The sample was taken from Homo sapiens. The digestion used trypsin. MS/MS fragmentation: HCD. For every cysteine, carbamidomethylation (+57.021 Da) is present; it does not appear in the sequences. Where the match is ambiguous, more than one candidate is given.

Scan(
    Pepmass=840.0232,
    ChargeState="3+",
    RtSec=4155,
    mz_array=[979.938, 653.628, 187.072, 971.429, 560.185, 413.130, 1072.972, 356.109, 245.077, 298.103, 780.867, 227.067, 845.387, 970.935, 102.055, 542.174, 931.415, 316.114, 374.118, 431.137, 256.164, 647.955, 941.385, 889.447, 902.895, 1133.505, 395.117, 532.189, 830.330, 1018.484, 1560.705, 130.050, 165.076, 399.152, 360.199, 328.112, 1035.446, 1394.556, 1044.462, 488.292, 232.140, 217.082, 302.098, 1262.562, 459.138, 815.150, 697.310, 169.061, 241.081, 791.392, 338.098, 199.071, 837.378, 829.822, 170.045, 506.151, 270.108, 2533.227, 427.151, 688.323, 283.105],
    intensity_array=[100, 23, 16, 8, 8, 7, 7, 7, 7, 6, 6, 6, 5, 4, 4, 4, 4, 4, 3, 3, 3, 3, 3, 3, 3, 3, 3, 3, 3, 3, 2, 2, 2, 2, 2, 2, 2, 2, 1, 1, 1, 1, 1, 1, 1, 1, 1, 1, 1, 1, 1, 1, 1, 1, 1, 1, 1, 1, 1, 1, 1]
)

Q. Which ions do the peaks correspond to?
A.
ion	m/z
y18(2+)	979.938
int. EG	187.072
y18-17(2+)	971.429
b5	560.185
b4-18	413.130
y20(2+)	1072.972
b3-18	356.109
b2	245.077
int. EGE-18	298.103
y14(2+)	780.867
b2-18	227.067
y15(2+)	845.387
y18-18(2+)	970.935
a1	102.055
b5-18	542.174
y17(2+)	931.415
int. EGE	316.114
b3	374.118
b4	431.137
y8	889.447
y16(2+)	902.895
y10	1133.505
a5	532.189
y9	1018.484
y14	1560.705
int. EPGD	399.152
y3	360.199
y19-18(2+)	1035.446
y19(2+)	1044.462
y4	488.292
y2	232.140
a2	217.082
int. DEG	302.098
y11	1262.562
int. EG-18	169.061
int. PGD	270.108
y12(2+)	688.323

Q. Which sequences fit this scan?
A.
1) EDEGEPGDEGQLEDEGSQEKQGR - secure